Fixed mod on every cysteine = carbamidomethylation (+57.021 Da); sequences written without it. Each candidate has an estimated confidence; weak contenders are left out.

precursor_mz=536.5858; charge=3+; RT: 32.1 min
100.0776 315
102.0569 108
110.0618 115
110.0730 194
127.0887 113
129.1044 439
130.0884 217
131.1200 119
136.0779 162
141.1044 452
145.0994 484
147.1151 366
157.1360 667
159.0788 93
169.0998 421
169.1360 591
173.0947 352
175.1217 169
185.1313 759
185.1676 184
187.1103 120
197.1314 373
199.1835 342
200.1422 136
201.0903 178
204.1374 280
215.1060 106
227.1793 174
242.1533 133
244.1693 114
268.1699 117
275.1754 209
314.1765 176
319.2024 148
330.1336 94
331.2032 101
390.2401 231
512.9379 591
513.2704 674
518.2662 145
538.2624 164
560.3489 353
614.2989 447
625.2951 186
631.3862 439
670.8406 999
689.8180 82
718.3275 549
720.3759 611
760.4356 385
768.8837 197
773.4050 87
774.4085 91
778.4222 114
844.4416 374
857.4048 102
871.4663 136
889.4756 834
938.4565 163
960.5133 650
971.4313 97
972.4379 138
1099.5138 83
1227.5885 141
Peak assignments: y1 at 147.12, y2 at 204.14, y3 at 275.18, y5 at 518.27, y7 at 778.42, y8 at 938.46, y9 2+ at 538.26, y11 2+ at 625.30, y12 2+ at 689.82, y13 2+ at 718.33, b2 at 173.09, y1-H2O at 129.10, y1-NH3 at 130.09, y2-NH3 at 187.11, a2 at 145.10, immonium E at 102.06, immonium H at 110.07
Top candidate: ATGESSHCFLNEAGK
How sure: 0.99
Modifications: only the fixed ones; Elemental formula: C66H102N20O25S; Calculated mass: 1606.7046 Da; Bonds covered: 10 of 14; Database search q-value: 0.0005; Neutral mass: 1606.736 Da

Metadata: Conditions of this sample: material: bacterial cells; medium: meat simulation medium; time: exponential growth phase. The peptides result from digestion with trypsin. Fragmentation: HCD; instrument: Q Exactive HF-X.